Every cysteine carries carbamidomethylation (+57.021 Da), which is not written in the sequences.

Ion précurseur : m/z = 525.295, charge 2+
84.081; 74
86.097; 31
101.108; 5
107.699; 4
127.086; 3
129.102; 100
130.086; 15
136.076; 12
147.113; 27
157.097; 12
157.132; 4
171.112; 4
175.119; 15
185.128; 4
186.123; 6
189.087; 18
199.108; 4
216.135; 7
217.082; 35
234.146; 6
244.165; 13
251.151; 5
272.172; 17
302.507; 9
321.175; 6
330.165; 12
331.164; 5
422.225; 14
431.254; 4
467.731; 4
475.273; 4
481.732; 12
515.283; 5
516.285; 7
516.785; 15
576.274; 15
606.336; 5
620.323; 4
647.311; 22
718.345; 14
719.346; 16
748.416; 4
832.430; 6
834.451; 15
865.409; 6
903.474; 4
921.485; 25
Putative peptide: KSDLAITSSK
Match confidence: near certain, 99%
Elemental formula: C44H80N12O17 | Intensity explained: 57% | Bonds covered: 9 of 9 | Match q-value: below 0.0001 | Source protein: Tektin (A0A7M7J286) | Protein positions: 323-332 | Protein's organism: Nasonia vitripennis | Measured neutral mass: 1048.575 Da
Marked peaks: 147.113 [y1] | 234.146 [y2] | 321.175 [y3] | 422.225 [y4] | 606.336 [y6] | 834.451 [y8] | 921.485 [y9] | 216.135 [b2] | 331.164 [b3] | 515.283 [b5] | 903.474 [b9] | 129.102 [y1-18] | 130.086 [y1-17] | 199.108 [b2-17] | 101.108 [a1] | 516.285 [parent-18^2+] | 516.785 [parent-17^2+] | 84.081 [imm(K-17)] | 86.097 [imm(L/I)]
Probable co-eluting peptide: SELAASENAR (2+), giving 175.119 [y1] | 217.082 [b2] | 330.165 [b3] | 576.274 [y5] | 647.311 [y6] | 718.345 [y7]

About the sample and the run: Derived from Nasonia vitripennis. Enzyme: trypsin. MS used: Q Exactive HF.